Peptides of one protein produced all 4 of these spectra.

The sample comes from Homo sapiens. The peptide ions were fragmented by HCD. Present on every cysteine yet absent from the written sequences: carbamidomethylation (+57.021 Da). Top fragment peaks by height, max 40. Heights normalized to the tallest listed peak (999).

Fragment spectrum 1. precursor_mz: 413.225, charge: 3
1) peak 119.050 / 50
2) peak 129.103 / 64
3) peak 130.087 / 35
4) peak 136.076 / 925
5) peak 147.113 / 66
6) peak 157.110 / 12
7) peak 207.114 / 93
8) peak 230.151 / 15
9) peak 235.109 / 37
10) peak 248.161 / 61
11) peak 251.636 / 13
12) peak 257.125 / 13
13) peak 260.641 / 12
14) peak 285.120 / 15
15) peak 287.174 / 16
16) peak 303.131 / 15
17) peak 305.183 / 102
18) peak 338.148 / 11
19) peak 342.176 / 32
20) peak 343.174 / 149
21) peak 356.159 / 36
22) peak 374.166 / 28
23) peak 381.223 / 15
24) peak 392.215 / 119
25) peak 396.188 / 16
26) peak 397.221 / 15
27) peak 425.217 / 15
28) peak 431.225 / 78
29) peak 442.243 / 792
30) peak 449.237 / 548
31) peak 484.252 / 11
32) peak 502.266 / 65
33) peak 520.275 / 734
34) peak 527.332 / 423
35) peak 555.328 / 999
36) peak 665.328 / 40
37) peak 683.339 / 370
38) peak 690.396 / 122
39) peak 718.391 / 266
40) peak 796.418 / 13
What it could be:
1. REGVLYAGSGTK (confidence 99%)
Peaks accounted for:
147.113 → y1
248.161 → y2
305.183 → y3
392.215 → y4
449.237 → y5
520.275 → y6
260.641 → y6++
683.339 → y7
342.176 → y7++
796.418 → y8
343.174 → b3
442.243 → b4
555.328 → b5
718.391 → b6
129.103 → y1-H2O
130.087 → y1-NH3
230.151 → y2-H2O
287.174 → y3-H2O
431.225 → y5-H2O
502.266 → y6-H2O
251.636 → y6-H2O++
665.328 → y7-H2O
425.217 → b4-NH3
527.332 → a5
690.396 → a6
207.114 → internal YA-CO
235.109 → internal YA
303.131 → internal GSGT
136.076 → Y immonium

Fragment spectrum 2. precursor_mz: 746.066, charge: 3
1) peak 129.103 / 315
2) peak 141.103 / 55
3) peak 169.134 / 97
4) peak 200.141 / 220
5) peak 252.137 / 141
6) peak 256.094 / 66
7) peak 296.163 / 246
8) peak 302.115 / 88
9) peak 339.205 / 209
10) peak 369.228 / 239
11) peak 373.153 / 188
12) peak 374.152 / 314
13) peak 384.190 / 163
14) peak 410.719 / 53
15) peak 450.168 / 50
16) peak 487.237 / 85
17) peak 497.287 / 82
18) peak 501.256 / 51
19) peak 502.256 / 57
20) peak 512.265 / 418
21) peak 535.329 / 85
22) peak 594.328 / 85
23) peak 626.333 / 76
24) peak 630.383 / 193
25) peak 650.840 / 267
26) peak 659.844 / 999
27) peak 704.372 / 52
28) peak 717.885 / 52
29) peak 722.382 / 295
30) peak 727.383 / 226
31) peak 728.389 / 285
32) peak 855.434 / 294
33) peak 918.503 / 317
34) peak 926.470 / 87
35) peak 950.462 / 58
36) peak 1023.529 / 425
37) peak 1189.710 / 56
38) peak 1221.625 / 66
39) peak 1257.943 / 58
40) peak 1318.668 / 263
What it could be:
1. TGGPAPLQPVPPTPAQTEQPPR (confidence 99%)
Peaks accounted for:
369.228 → y3
497.287 → y4
626.333 → y5
727.383 → y6
855.434 → y7
926.470 → y8
1023.529 → y9
512.265 → y9++
1221.625 → y11
1318.668 → y12
659.844 → y12++
384.190 → b5
594.328 → b7
722.382 → b8
918.503 → b10
650.840 → y12-H2O++
704.372 → b8-H2O
296.163 → internal PPT
339.205 → internal PLQ
535.329 → internal PLQPV

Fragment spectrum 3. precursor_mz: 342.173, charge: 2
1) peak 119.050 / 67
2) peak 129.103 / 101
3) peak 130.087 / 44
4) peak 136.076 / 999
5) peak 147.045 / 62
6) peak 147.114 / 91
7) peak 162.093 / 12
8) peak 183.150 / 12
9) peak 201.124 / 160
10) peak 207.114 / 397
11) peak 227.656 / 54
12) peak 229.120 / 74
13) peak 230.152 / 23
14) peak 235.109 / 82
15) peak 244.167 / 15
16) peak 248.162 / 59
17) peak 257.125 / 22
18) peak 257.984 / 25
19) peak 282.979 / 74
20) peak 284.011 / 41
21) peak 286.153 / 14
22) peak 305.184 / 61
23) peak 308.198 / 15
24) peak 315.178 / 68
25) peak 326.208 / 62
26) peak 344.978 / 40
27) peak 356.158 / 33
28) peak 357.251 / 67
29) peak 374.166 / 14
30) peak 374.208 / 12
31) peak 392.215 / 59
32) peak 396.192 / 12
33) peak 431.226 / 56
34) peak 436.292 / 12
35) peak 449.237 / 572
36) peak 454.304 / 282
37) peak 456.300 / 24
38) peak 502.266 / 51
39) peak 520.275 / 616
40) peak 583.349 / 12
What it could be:
1. YAGSGTK (confidence 99%)
Peaks accounted for:
147.114 → y1
248.162 → y2
305.184 → y3
392.215 → y4
449.237 → y5
520.275 → y6
235.109 → b2
129.103 → y1-H2O
130.087 → y1-NH3
230.152 → y2-H2O
374.208 → y4-H2O
431.226 → y5-H2O
502.266 → y6-H2O
207.114 → a2
136.076 → Y immonium

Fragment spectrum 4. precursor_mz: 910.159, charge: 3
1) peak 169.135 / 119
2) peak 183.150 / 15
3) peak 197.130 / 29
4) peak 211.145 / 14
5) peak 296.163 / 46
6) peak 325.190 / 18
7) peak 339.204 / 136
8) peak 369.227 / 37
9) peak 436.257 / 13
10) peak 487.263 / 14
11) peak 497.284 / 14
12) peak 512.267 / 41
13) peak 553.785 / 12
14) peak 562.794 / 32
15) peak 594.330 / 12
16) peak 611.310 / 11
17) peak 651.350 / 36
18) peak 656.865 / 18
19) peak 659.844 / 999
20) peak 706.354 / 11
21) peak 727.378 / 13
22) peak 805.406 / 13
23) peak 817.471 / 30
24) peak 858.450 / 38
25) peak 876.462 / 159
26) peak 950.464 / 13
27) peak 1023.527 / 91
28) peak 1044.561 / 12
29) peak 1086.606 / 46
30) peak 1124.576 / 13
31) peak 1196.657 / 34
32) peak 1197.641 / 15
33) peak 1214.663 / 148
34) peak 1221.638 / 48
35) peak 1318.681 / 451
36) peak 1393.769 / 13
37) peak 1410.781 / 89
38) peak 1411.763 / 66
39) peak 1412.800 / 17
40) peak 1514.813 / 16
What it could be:
1. LGPPAGTGGPAPLQPVPPTPAQTEQPPR (confidence 99%)
Peaks accounted for:
369.227 → y3
497.284 → y4
727.378 → y6
1023.527 → y9
512.267 → y9++
1124.576 → y10
562.794 → y10++
1221.638 → y11
611.310 → y11++
1318.681 → y12
659.844 → y12++
1514.813 → y14
436.257 → b5
594.330 → b7
651.350 → b8
876.462 → b11
1086.606 → b13
1214.663 → b14
1410.781 → b16
553.785 → y10-H2O++
858.450 → b11-H2O
1196.657 → b14-H2O
1197.641 → b14-NH3
1393.769 → b16-NH3
169.135 → internal PV-CO
183.150 → internal PL-CO
197.130 → internal PV
211.145 → internal PL
296.163 → internal PPT
325.190 → internal QPV
339.204 → internal PLQ

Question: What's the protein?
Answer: DNA-binding protein SMUBP-2 (IGHMBP2, P38935).

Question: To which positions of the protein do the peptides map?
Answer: LGPPAGTGGPAPLQPVPPTPAQTEQPPR (793-820), TGGPAPLQPVPPTPAQTEQPPR (799-820), REGVLYAGSGTK (946-957), YAGSGTK (951-957).

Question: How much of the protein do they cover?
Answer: Coverage 4% (40/993 residues).